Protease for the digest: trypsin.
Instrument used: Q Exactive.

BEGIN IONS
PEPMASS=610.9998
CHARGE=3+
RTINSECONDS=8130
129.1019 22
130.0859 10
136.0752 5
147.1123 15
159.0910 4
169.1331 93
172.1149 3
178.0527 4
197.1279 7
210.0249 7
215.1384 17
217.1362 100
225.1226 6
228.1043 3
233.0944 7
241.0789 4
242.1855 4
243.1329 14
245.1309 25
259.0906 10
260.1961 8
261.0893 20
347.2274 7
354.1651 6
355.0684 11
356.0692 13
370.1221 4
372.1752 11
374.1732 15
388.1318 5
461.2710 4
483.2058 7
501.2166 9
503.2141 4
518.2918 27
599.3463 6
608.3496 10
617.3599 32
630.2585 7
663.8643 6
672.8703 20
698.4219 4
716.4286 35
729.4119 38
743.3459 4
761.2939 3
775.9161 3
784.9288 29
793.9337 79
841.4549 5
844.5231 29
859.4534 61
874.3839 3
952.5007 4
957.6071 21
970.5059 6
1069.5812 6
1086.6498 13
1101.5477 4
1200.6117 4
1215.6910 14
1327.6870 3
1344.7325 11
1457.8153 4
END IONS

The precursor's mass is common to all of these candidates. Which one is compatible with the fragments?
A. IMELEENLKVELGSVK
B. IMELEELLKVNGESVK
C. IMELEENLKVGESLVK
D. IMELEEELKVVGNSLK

Answer: D
Matched b and y fragment ions: 12 for A, 12 for B, 12 for C and 21 for D.

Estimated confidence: confident
Peaks accounted for: a2 = 217.1362, y14++ = 793.9337, y15++ = 859.4534, y13++ = 729.4119, y7 = 716.4286, y6 = 617.3599, y14-H2O++ = 784.9288, y8 = 844.5231, y5 = 518.2918, b2 = 245.1309, y1-H2O = 129.1019, y9 = 957.6071, y12++ = 672.8703, internal ME = 261.0893, internal EL-CO = 215.1384, y1 = 147.1123, b3 = 374.1732, y11 = 1215.6910, internal EL = 243.1329, y10 = 1086.6498, y12 = 1344.7325, internal ELE = 372.1752, y11++ = 608.3496, internal EE = 259.0906, y1-NH3 = 130.0859, internal ELEE = 501.2166, y2 = 260.1961, internal ME-CO = 233.0944, y3 = 347.2274, internal ELE-H2O = 354.1651, y12-H2O++ = 663.8643, internal EL-H2O = 225.1226, y6-H2O = 599.3463, internal EEE = 388.1318, y7-H2O = 698.4219, y2-H2O = 242.1855, internal EE-H2O = 241.0789, y13 = 1457.8153, y4 = 461.2710, internal MELE = 503.2141, internal EEE-H2O = 370.1221, b7 = 874.3839